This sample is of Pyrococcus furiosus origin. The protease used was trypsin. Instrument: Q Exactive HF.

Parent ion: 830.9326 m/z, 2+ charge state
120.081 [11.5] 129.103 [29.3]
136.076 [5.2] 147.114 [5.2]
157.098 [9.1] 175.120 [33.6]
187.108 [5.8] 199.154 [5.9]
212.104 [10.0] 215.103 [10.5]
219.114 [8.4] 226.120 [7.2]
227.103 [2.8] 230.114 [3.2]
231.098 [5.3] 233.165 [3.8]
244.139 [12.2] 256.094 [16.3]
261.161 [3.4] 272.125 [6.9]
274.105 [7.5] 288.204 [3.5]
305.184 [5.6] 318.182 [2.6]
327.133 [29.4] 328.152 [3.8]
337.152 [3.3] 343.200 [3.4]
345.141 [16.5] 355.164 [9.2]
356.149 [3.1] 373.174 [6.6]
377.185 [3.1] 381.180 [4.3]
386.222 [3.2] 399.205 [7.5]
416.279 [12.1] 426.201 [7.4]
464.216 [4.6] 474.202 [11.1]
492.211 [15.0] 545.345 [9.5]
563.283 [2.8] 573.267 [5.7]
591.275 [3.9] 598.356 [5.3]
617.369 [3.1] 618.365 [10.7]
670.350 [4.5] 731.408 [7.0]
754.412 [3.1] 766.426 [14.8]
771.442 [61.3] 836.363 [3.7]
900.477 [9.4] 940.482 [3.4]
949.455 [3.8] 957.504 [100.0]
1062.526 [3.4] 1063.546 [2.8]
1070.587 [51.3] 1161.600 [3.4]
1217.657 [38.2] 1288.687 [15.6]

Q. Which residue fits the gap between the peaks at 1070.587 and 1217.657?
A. Spacing 147.070 -> phenylalanine (F), residue mass 147.068.

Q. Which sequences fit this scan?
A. VDGTAFIGEPEEKLR
Certainty: 99%

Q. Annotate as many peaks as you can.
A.
957.504 y8
771.442 y6
1070.587 y9
1217.657 y10
175.120 y1
345.141 int. DGTA
256.094 int. DGT-H2O
1288.687 y11
120.081 immonium F
215.103 b2
212.104 int. GTA-H2O
545.345 y4
900.477 y7
355.164 b4-H2O
219.114 int. AF
274.105 int. DGT
426.201 b5-H2O
272.125 b3
373.174 b4
187.108 a2
573.267 b6-H2O
591.275 b6
233.165 int. FI-CO
288.204 y2
261.161 int. FI
940.482 y8-NH3
230.114 int. GTA
377.185 int. GTAF
356.149 int. EPE
754.412 y6-NH3
563.283 a6
227.103 int. EP
318.182 int. FIG

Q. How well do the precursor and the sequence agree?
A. m/z calculated: 830.9307. Resulting error: +2.3 ppm.

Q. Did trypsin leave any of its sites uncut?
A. 1 found, after K13.

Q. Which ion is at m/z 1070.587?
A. Identity of m/z 1070.587: y9 - the last 9 residues (IGEPEEKLR), charge 1+.

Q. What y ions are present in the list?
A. y1, y2, y4, y6, y7, y8, y9, y10 and y11.